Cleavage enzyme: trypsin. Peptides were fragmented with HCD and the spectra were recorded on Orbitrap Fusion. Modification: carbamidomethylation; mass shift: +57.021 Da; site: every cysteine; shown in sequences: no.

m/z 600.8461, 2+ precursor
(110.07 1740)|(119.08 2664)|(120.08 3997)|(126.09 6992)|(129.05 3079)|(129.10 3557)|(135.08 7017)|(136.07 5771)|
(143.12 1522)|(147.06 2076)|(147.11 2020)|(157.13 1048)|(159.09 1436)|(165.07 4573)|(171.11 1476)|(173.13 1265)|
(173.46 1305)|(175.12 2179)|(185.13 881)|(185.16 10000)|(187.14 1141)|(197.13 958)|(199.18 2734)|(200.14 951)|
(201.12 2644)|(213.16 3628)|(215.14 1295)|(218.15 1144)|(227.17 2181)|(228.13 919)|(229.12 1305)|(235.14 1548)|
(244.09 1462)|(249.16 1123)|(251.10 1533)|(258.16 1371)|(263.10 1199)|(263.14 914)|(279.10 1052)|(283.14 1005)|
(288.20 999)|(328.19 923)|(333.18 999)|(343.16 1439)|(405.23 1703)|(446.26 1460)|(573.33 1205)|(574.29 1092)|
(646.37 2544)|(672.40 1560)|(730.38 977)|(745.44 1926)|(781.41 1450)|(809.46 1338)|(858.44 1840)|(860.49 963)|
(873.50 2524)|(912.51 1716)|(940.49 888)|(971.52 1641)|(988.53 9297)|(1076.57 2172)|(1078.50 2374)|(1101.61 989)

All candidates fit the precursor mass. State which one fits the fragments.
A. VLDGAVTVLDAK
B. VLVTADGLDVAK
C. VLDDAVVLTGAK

A fits best.

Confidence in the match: 99%
Interpreted peaks: 147.11 [y1 +K]; 218.15 [y2 +A]; 333.18 [y3 +D]; 446.26 [y4 +L]; 646.37 [y6 +TV]; 745.44 [y7 +V]; 873.50 [y9 +GA]; 988.53 [y10 +D]; 1101.61 [y11 +L]; 213.16 [b2 +VL]; 328.19 [b3 +D]; 129.10 [y1-H2O]; 200.14 [y2-H2O]; 201.12 [y2-NH3]; 185.16 [a2]; 228.13 [internal-GAV]; 244.09 [internal-DGA]; 343.16 [internal-DGAV]